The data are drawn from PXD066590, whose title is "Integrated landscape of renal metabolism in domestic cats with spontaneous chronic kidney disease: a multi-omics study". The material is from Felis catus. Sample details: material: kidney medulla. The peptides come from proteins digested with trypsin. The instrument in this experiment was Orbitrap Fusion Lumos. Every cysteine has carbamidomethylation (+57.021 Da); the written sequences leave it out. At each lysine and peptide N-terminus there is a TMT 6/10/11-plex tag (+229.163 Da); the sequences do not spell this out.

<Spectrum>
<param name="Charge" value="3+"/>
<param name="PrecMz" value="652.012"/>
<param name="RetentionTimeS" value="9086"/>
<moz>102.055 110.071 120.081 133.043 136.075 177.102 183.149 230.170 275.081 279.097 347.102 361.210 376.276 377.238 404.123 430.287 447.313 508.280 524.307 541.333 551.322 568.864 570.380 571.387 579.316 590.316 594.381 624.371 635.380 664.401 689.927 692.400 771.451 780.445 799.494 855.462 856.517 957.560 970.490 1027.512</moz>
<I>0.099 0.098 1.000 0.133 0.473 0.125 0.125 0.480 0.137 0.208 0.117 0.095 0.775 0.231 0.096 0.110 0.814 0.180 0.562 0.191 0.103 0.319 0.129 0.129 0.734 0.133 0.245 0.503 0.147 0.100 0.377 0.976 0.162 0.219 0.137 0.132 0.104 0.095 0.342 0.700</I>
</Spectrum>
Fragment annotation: Imm-E 102.055; Imm-F 120.081; Imm-Y 136.075; cleaved tag 230.170; YD internal 279.097; b1 361.210; y1 376.276; y2-NH3 430.287; y2 447.313; b2 508.280; a3 551.322; b3 579.316; y3 594.381; a4 664.401; b4 692.400; y5 780.445; b5 855.462; b6 970.490; b7 1027.512
Possible identities:
- MFAIYDGFEGFAK: 99%
Modifications: only the fixed ones | Taxon: Felis catus